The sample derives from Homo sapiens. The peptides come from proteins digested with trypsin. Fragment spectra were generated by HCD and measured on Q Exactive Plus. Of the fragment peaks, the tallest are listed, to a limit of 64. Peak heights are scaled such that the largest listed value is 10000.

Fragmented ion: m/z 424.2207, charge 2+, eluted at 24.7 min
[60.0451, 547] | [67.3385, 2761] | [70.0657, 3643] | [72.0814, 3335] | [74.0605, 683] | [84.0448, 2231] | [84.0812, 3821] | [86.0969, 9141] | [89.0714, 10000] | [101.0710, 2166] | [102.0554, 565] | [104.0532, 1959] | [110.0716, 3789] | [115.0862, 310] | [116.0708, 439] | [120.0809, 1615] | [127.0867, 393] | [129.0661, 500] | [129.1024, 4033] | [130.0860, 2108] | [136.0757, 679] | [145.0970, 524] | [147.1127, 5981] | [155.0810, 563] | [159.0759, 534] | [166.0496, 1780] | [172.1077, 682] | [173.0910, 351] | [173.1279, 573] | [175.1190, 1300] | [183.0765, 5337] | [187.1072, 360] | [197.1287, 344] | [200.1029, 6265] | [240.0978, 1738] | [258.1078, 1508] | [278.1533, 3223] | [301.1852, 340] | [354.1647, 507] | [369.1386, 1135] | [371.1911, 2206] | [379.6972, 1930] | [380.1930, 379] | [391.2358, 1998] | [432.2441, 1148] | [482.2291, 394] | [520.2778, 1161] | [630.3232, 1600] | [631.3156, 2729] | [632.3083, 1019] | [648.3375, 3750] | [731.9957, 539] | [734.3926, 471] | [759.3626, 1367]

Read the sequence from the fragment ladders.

The uncharged mass of the precursor at m/z 424.2207 (2+) is 846.427 Da.

y ions: C-terminus first, starting mass water plus a proton (19.018):
y1 147.1127: +128.0949 = K
y2 278.1533: +131.0406 = M
y3 391.2358: +113.0825 = L/I
y4 520.2778: +129.0420 = E
y5 648.3375: +128.0597 = Q
Between the last y ion and the whole peptide (MH+): 199.10 = tentatively A + Q, order unknown

Reading, N- to C-terminus: [199.10 Da]QELMK (unresolved stretches are given as masses). Each L may be isoleucine.

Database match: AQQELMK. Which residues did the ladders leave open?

- AQ: calculated 199.096, observed 199.10
The whole peptide comes to 846.427 Da, against 846.427 measured.

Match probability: 99%
Peak identities: L/I immonium 86.0969 | b_2 200.1029 | y_1 147.1127 | b_2-NH3 183.0765 | y_1-H2O 129.1024 | K-NH3 immonium 84.0812 | y_5 648.3375 | y_2 278.1533 | y_5-NH3 631.3156 | E-H2O immonium 84.0448 | internal QEL 371.1911 | Q immonium 101.0710 | y_1-NH3 130.0860 | y_3 391.2358 | M immonium 104.0532 | y_6-H2O(2+) 379.6972 | internal QE-H2O 240.0978 | y_5-H2O 630.3232 | internal QE 258.1078 | y_6-NH3 759.3626 | y_4 520.2778 | a_2 172.1077 | E immonium 102.0554